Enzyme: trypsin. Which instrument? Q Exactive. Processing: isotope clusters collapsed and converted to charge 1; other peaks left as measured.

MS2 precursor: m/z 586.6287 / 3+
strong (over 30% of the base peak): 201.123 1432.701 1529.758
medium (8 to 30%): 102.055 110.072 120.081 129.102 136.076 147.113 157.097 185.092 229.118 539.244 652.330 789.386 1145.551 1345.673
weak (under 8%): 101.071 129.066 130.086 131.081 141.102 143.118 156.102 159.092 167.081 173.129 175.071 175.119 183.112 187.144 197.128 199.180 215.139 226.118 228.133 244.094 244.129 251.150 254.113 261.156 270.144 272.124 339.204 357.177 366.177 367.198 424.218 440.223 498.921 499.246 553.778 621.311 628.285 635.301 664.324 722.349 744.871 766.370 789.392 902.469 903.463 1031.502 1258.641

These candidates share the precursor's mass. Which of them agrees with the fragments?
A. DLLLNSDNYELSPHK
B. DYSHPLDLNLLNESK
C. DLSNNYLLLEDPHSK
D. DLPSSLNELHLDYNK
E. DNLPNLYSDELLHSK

D = DLPSSLNELHLDYNK. Matches among the b and y ions: 3 for A, 1 for B, 3 for C, 16 for D and 1 for E.

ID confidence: 0.99
Peak assignments: {"201.123": "a2", "1529.758": "y13", "1432.701": "y12", "129.102": "y1-18", "110.072": "immonium H", "147.113": "y1", "136.076": "immonium Y", "157.097": "internal PS-28", "1345.673": "y11", "1145.551": "y9", "652.330": "y5", "789.386": "y6", "229.118": "b2", "185.092": "internal PS", "539.244": "y4", "102.055": "immonium E", "424.218": "y3", "130.086": "y1-17", "272.124": "internal PSS", "254.113": "internal PSS-18", "261.156": "y2", "1258.641": "y10", "902.469": "y7", "251.150": "internal LH", "1031.502": "y8", "228.133": "internal LN", "244.094": "internal NE", "621.311": "y10-17^2+", "167.081": "internal PS-18", "553.778": "b10^2+", "175.071": "internal SS", "499.246": "internal PSSLN", "366.177": "internal HLD", "357.177": "internal LNE", "131.081": "y2^2+", "244.129": "y2-17", "635.301": "y5-17"}